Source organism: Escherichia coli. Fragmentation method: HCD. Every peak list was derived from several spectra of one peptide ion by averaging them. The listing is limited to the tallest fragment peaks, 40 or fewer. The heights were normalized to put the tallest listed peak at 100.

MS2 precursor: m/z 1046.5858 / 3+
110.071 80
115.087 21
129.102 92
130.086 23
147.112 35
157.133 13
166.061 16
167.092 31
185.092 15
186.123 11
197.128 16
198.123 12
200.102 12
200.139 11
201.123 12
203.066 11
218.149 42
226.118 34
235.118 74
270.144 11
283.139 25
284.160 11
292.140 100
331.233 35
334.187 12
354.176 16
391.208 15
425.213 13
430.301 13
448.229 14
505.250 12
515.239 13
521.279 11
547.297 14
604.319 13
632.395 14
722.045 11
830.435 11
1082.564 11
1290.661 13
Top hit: T(+57.02)KPHVNVGTIGHVDHGKTTLTAAITTVLAK, probability 60%
Peak assignments: 147.112 y(1) +K, 218.149 y(2) +A, 331.233 y(3) +L, 430.301 y(4) +V, 632.395 y(6) +TT, 521.279 b(4), 129.102 y(1)-H2O, 130.086 y(1)-NH3, 200.139 y(2)-H2O, 201.123 y(2)-NH3, 270.144 b(2)-NH3, 334.187 internal PHV, 448.229 internal PHVN, 547.297 internal PHVNV, 604.319 internal PHVNVG, 110.071 Imm-H